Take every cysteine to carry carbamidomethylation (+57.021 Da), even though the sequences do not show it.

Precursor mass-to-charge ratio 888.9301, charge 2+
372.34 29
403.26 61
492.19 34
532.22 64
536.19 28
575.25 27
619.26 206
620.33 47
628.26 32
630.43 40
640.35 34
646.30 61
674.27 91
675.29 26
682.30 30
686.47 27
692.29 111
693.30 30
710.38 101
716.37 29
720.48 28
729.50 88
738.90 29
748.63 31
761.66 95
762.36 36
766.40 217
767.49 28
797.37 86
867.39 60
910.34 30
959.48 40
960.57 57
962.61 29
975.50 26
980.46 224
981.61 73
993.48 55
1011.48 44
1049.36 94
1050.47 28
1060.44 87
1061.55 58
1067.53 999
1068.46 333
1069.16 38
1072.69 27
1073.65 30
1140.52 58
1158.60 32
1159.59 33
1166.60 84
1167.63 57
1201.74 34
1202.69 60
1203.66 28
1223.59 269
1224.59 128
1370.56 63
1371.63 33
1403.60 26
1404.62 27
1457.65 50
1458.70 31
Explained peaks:
mz,ion
403.26,y3
532.22,y4
536.19,b5-18
619.26,y5
620.33,y5 13C
682.30,a7
692.29,b7-18
710.38,b7
729.50,y13(2+)
766.40,y6
767.49,y6 13C
797.37,b8
867.39,y7
910.34,b9
980.46,y8
981.61,y8 13C
993.48,b10-18
1011.48,b10
1067.53,y9
1068.46,y9 13C
1140.52,b11-18
1158.60,b11
1166.60,y10
1167.63,y10 13C
1223.59,y11
1224.59,y11 13C
1370.56,y12
1371.63,y12 13C
1457.65,y13
1458.70,y13 13C
Match: AFTSM(ox)GVSLTFSELDR [99%]
Calculated monoisotopic mass: 1775.8400 Da; Precursor mass error: +3.2 ppm; Cleavages seen: 11 of 15; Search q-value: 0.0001; Protein: Long-chain-fatty-acid--CoA ligase (fadD, Q6MM42); Protein positions: 41-56; Organism: Bdellovibrio bacteriovorus; Neutral mass: 1775.846 Da

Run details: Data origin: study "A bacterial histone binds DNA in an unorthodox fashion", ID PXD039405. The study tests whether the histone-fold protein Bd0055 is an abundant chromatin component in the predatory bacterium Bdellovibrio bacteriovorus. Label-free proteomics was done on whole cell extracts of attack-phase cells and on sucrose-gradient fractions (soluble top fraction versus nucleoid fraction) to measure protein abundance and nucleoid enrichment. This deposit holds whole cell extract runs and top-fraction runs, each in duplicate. Sample conditions: organism: Bdellovibrio bacteriovorus; material: cells; extract: sucrose gradient top fraction (soluble cytosolic proteins); method: LTQ Orbitrap Velos, CID, 120 min stepped gradient. Proteolysis: trypsin. Note that fragmentation was by CID. Expect fragment mass errors of up to 0.5 m/z.